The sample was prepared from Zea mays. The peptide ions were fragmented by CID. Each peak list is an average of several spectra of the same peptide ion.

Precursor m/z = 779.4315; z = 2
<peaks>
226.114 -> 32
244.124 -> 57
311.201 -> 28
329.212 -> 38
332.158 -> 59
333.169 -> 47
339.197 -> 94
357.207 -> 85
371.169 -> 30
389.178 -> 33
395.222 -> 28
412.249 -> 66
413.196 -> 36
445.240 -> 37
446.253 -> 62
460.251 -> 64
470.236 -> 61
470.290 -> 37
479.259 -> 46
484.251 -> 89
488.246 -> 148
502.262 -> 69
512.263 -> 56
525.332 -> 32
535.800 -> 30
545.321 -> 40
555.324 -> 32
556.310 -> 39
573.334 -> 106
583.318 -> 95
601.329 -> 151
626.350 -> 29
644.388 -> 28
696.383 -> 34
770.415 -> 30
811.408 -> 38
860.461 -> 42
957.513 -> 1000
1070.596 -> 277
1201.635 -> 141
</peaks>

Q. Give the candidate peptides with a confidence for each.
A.
1. GVSLMLPTDVVIADK 99%

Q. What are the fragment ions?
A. 333.169 -> y3; 446.253 -> y4; 545.321 -> y5; 644.388 -> y6; 860.461 -> y8; 957.513 -> y9; 479.259 -> y9^2; 1070.596 -> y10; 535.800 -> y10^2; 1201.635 -> y11; 244.124 -> b3; 357.207 -> b4; 488.246 -> b5; 601.329 -> b6; 226.114 -> b3-H2O; 339.197 -> b4-H2O; 470.236 -> b5-H2O; 583.318 -> b6-H2O; 329.212 -> a4; 460.251 -> a5; 573.334 -> a6; 770.415 -> precursor-H2O^2; 332.158 -> internal SLM; 413.196 -> internal PTDV; 445.240 -> internal SLML; 512.263 -> internal PTDVV

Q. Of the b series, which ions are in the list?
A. b3, b4, b5 and b6.

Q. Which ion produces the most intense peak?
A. m/z 957.513 = y9; the last 9 residues (PTDVVIADK), charge 1+.